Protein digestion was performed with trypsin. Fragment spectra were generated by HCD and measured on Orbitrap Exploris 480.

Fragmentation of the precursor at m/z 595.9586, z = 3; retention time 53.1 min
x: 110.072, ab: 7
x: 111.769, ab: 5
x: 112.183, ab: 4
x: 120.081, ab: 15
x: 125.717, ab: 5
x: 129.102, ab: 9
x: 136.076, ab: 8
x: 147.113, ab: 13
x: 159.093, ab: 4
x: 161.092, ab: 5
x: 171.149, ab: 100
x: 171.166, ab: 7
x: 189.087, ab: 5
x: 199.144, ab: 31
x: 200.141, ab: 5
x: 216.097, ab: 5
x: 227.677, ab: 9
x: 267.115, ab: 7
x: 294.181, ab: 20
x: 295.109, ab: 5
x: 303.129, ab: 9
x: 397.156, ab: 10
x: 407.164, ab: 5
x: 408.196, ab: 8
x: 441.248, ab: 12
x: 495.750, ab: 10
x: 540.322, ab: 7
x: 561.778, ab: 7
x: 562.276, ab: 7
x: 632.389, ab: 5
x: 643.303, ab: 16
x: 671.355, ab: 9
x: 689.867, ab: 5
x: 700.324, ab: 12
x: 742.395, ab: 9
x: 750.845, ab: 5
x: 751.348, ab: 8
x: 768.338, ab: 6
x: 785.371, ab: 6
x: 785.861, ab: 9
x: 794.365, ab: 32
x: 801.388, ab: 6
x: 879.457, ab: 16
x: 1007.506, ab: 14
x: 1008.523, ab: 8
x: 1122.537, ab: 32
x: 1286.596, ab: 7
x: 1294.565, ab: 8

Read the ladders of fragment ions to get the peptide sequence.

A precursor at m/z 595.9586 with charge 3+ means a neutral mass of 1784.854 Da.

Here is the y series, read from the C-terminus and starting from water plus a proton (19.018):
y1 147.113: +128.095 = K
y2 294.181: +147.068 = F
y3 441.248: +147.067 = F
y4 540.322: +99.074 = V
y5 671.355: +131.033 = M
y6 742.395: +71.040 = A
y7 879.457: +137.062 = H
y8 1007.506: +128.049 = Q
y9 1122.537: +115.031 = a gap consistent with D
The whole peptide (MH+) lies 663.32 above the last y ion, matching a gap, left open

The steps fix <gap 663.32><gap 115.031>QHAMVFFK, where a mass stands for residues that they leave open.

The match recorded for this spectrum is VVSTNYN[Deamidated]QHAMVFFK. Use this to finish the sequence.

663.32 Da is VVSTNY, whose residues add up to 663.323.
115.031 Da is N[Deamidated], whose residues add up to 115.027.
Its calculated mass is 1784.856 Da, and the precursor gives 1784.854.

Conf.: 0.95
What each peak is:
- 110.072: immonium H
- 120.081: immonium F
- 129.102: y1-H2O
- 136.076: immonium Y
- 147.113: y1
- 161.092: internal ST-CO
- 171.149: a2
- 189.087: internal ST
- 199.144: b2
- 216.097: internal TN
- 294.181: y2
- 303.129: internal STN
- 441.248: y3
- 495.750: y8-NH3^2
- 540.322: y4
- 561.778: y9^2
- 562.276: y9^2+i
- 643.303: y10^2
- 671.355: y5
- 700.324: y11^2
- 742.395: y6
- 750.845: y12^2
- 751.348: y12^2+i
- 785.371: y13-H2O^2
- 785.861: y13-NH3^2
- 794.365: y13^2
- 879.457: y7
- 1007.506: y8
- 1122.537: y9